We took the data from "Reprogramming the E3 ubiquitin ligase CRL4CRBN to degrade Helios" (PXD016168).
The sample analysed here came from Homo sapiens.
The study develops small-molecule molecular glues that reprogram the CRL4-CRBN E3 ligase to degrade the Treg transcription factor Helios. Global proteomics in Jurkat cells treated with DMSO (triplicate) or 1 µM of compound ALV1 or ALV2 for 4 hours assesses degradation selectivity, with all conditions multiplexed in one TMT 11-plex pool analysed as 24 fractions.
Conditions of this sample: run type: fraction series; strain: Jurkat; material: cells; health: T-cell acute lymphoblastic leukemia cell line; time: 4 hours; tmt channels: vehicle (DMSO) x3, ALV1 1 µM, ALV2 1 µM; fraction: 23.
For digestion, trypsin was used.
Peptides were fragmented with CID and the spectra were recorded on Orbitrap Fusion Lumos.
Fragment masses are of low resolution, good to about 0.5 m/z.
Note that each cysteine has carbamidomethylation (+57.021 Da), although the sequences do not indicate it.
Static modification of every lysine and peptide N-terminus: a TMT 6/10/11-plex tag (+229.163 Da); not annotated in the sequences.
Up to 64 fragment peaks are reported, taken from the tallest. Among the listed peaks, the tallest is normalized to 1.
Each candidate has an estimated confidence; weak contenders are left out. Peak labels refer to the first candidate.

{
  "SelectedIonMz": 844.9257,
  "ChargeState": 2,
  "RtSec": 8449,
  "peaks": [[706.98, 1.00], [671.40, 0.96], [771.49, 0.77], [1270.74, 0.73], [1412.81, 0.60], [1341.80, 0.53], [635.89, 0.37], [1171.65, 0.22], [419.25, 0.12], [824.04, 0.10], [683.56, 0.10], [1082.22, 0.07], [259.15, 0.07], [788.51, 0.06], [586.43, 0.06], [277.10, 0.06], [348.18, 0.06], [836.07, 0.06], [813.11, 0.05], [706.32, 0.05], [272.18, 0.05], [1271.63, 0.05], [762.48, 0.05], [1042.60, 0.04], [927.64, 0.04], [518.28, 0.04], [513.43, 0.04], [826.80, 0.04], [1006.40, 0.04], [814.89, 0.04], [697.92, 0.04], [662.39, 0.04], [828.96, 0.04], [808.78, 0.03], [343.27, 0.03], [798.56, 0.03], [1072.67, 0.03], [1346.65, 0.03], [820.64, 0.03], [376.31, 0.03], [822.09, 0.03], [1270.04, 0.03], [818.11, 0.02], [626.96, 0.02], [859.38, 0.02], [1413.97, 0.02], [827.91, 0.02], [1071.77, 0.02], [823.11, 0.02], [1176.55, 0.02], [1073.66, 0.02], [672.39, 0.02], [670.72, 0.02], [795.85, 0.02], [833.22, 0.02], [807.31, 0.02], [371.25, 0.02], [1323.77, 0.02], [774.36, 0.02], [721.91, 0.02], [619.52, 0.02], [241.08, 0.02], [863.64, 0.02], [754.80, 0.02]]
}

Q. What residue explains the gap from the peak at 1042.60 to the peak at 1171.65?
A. The gap is 129.05, which matches glutamate (E), residue mass 129.04.

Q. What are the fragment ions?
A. 1270.74 [b10+] | 1412.81 [b12+] | 1341.80 [b11+] | 1171.65 [b9+] | 419.25 [y4+] | 683.56 [b5+] | 259.15 [y2-H2O+] | 277.10 [y2+] | 348.18 [y3+] | 836.07 [p-H2O++] | 762.48 [y7+] | 1042.60 [b8+] | 927.64 [b7+] | 518.28 [y5+] | 513.43 [b3+] | 1006.40 [y9+] | 343.27 [b1+] | 798.56 [b6+] | 1346.65 [y13+] | 1413.97 [b12+ M+1] | 1176.55 [y11+] | 1323.77 [b11-H2O+]

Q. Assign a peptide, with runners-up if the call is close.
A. LGLGIDEDEVAAEE (99%)

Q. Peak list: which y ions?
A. y2, y3, y4, y5, y7, y9, y11 and y13.